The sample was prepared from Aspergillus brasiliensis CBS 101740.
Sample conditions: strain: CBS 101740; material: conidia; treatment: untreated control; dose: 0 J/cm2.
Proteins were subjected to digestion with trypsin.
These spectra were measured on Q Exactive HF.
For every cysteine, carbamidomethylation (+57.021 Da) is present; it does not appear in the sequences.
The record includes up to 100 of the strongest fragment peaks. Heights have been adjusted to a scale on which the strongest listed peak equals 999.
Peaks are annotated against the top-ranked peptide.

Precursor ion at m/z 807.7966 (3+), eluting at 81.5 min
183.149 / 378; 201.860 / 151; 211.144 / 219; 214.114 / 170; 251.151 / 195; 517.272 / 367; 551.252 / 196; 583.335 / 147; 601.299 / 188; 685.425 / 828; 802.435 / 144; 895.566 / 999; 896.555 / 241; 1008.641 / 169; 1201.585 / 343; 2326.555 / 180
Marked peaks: [(895.566, "y8"), (685.425, "y6"), (183.149, "internal-LP-CO"), (1201.585, "b11"), (211.144, "internal-LP"), (601.299, "b11^2"), (1008.641, "y9")]
Best hit: IAWTNSLDKGDLVLPIPSLQIK (low)